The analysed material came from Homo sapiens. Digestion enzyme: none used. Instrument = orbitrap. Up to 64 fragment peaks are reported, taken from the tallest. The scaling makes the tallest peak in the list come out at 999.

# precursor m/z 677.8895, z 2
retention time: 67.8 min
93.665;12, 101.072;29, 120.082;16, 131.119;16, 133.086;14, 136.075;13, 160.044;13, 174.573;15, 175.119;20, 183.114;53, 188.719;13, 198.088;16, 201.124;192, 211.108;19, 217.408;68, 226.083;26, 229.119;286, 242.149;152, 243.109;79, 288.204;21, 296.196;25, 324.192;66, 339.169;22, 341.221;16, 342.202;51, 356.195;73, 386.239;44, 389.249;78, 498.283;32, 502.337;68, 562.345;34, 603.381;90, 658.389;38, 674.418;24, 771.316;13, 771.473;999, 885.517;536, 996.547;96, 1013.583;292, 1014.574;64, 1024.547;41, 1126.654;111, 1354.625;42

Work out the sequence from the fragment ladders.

The precursor, m/z 677.8895 with charge state 2+, has neutral mass 1353.764 Da.

From a start of water plus a proton (19.018), the y ions read from the C-terminal end:
y2 288.204: +269.186 = a gap (could be L/I + R, in either order)
y3 389.249: +101.045 = T
y4 502.337: +113.088 = L/I
y5 603.381: +101.044 = T
y6 674.418: +71.037 = A
y7 771.473: +97.055 = P
y8 885.517: +114.044 = N
y9 1013.583: +128.066 = Q
y10 1126.654: +113.071 = L/I
Between the last y ion and the whole peptide (MH+): 228.12 = a gap (could be D + L/I, or E + V, in either order)

b ions: N-terminus first, starting mass one proton (1.007):
b2 229.119: +228.112 = a gap (could be D + L/I, or E + V, or M + P, in either order)
b3 342.202: +113.083 = L/I

From these steps alone: (228.112 Da)LQNPATLT(269.186 Da). Mass does not tell L from I, so L stands for either.

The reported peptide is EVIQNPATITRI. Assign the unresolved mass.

EV accounts for the 228.112 gap (calc. 228.111).
RI accounts for the 269.186 gap (calc. 269.185).
Total: 1353.762 Da calculated, 1353.764 Da from the precursor.

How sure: very high
Fragment annotation:
mz,ion
101.07,imm. Q
201.12,a2
211.11,b2-H2O
229.12,b2
242.15,int. IQ
243.11,int. QN
288.20,y2
324.19,b3-H2O
341.22,int. VIQ
342.20,b3
356.20,int. IQN
386.24,y7^2
389.25,y3
498.28,y9-H2O^2
502.34,y4
603.38,y5
674.42,y6
771.47,y7
885.52,y8
996.55,y9-NH3
1013.58,y9
1126.65,y10